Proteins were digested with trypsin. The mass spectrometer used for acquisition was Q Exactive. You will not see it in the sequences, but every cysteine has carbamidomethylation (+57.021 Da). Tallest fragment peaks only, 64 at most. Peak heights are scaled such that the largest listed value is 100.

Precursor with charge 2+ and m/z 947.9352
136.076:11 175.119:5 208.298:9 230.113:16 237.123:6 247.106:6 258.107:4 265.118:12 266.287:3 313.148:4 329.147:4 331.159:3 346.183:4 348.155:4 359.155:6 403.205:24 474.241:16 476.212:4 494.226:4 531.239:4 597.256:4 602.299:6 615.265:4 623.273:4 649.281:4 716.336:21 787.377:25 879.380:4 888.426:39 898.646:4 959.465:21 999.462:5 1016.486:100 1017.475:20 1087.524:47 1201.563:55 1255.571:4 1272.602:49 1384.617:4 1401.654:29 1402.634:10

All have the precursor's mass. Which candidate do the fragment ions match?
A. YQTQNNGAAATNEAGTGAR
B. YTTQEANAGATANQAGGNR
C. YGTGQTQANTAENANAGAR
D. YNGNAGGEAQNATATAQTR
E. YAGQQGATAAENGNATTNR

Which one? B, YTTQEANAGATANQAGGNR. Compare the matched b and y ions: 1 for A, 18 for B, 2 for C, 1 for D and 1 for E.

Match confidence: 99%
What each peak is: y1 at 175.119, y3 at 346.183, y4 at 403.205, y5 at 474.241, y6 at 602.299, y7 at 716.336, y8 at 787.377, y9 at 888.426, y10 at 959.465, y11 at 1016.486, y12 at 1087.524, y13 at 1201.563, y14 at 1272.602, y15 at 1401.654, b2 at 265.118, b4 at 494.226, b5 at 623.273, b8 at 879.380, y11-17 at 999.462, y14-17 at 1255.571, y15-17 at 1384.617, b2-18 at 247.106, b3-18 at 348.155, b4-18 at 476.212, a2 at 237.123, TQ internal at 230.113, QE internal at 258.107, TTQ-18 internal at 313.148, QEA internal at 329.147, TTQ internal at 331.159, TQE internal at 359.155, imm. Y at 136.076